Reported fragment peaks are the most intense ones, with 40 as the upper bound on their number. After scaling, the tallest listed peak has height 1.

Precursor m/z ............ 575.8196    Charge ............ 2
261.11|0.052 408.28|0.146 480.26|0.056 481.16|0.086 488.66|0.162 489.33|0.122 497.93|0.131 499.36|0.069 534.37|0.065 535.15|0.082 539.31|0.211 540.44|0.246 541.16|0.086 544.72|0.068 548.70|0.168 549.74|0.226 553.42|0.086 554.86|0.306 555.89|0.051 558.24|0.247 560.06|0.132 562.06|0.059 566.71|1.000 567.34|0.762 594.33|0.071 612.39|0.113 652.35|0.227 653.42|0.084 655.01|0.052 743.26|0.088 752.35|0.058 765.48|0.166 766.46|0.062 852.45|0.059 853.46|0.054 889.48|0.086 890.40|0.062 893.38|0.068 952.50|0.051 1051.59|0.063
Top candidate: VGTQLLMNFK
Estimated probability: 0.98
Mods: none | Theoretical neutral mass: 1149.6216 Da | Share of listed intensity explained: 39% | Cleavages seen: 6 of 9 | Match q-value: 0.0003 | Precursor neutral mass: 1149.625 Da
Fragment ions:
261.11|0.052 [n/a] 408.28|0.146 [y3] 480.26|0.056 [n/a] 481.16|0.086 [n/a] 488.66|0.162 [n/a] 489.33|0.122 [n/a] 497.93|0.131 [y8²⁺] 499.36|0.069 [b5] 534.37|0.065 [n/a] 535.15|0.082 [n/a] 539.31|0.211 [y4] 540.44|0.246 [n/a] 541.16|0.086 [n/a] 544.72|0.068 [n/a] 548.70|0.168 [n/a] 549.74|0.226 [n/a] 553.42|0.086 [n/a] 554.86|0.306 [n/a] 555.89|0.051 [n/a] 558.24|0.247 [n/a] 560.06|0.132 [n/a] 562.06|0.059 [n/a] 566.71|1.000 [parent-H2O²⁺] 567.34|0.762 [n/a] 594.33|0.071 [b6-H2O] 612.39|0.113 [b6] 652.35|0.227 [y5] 653.42|0.084 [y5 13C] 655.01|0.052 [n/a] 743.26|0.088 [n/a] 752.35|0.058 [n/a] 765.48|0.166 [y6] 766.46|0.062 [y6 13C] 852.45|0.059 [n/a] 853.46|0.054 [n/a] 889.48|0.086 [n/a] 890.40|0.062 [n/a] 893.38|0.068 [n/a] 952.50|0.051 [n/a] 1051.59|0.063 [y9]

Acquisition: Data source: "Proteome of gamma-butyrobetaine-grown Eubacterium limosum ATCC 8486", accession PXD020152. Origin (species): Eubacterium limosum. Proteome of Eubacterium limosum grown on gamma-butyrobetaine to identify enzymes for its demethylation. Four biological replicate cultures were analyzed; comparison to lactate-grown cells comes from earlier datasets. Conditions of this sample: strain: ATCC 8486; genome: CP019962.1; material: cells; treatment: gamma-butyrobetaine as growth substrate; dose: 50 mM; medium: defined anaerobic low salt medium. Protease for the digest: trypsin. Mass spectrometer: Orbitrap Fusion. Fragment tolerance: 0.5 m/z.